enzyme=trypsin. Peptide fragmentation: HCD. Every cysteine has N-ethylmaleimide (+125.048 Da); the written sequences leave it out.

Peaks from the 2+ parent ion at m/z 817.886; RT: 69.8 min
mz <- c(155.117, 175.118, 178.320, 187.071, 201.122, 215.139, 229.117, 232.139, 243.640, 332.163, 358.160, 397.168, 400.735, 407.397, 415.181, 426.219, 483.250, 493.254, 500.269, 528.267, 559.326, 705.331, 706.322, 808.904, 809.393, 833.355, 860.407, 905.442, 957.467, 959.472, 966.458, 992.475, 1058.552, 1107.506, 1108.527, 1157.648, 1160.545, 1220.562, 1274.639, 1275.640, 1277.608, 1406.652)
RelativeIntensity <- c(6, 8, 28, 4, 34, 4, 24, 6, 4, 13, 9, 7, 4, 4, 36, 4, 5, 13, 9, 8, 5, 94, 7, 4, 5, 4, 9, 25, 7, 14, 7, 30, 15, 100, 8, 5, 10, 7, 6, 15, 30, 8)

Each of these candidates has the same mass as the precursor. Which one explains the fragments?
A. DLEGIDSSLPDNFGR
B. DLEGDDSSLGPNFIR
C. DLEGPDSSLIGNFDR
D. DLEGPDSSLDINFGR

A
Matched b and y ions per candidate: 13 for A, 6 for B, 6 for C and 8 for D.

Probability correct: 99%
Marked peaks: 175.118 y1, 232.139 y2, 493.254 y4, 705.331 y6, 905.442 y8, 992.475 y9, 1107.506 y10, 1277.608 y12, 1406.652 y13, 229.117 b2, 358.160 b3, 415.181 b4, 528.267 b5, 397.168 b4-H2O, 201.122 a2, 500.269 a5, 187.071 internal EG